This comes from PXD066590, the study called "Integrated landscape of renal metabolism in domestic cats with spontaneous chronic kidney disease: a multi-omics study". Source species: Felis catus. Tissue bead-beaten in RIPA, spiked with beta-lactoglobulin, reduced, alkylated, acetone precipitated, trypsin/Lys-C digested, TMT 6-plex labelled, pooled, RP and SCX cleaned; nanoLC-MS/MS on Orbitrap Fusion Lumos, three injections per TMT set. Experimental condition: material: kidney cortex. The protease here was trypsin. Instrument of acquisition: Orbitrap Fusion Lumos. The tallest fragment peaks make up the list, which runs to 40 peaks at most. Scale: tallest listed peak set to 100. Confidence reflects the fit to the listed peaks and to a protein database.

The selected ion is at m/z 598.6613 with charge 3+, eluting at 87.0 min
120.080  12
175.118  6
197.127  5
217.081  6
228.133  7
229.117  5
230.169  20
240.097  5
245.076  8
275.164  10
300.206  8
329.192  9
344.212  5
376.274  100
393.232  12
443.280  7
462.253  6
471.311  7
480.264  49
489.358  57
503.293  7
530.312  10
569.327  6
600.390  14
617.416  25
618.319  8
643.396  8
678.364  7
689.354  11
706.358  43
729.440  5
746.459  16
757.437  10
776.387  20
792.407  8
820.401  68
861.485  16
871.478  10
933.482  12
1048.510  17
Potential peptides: {"[+229.1629]-YSPENLDEQIK[+229.1629]": "99%"}
Modifications: a TMT 6/10/11-plex tag on the N-terminus and a TMT 6/10/11-plex tag on K11 | Chemical formula: C74[13C]8H130N16[15N]2O26 | Precursor mass error: +0.4 ppm | Share of listed intensity explained: 75% | Bonds covered: 9 of 10 | Source protein: Acyl-CoA dehydrogenase family member 9 (ACAD9, A0ABI7WV79) | Position in protein: 589-599 | Taxon: Felis catus
Fragment annotation:
* 376.274 = y1
* 489.358 = y2
* 617.416 = y3
* 746.459 = y4
* 861.485 = y5
* 393.232 = b1
* 480.264 = b2
* 706.358 = b4
* 820.401 = b5
* 933.482 = b6
* 1048.510 = b7
* 600.390 = y3-NH3
* 462.253 = b2-H2O
* 678.364 = a4
* 792.407 = a5
* 217.081 = internal-DE-CO
* 228.133 = internal-NL
* 229.117 = internal-LD
* 245.076 = internal-DE
* 230.169 = cleaved tag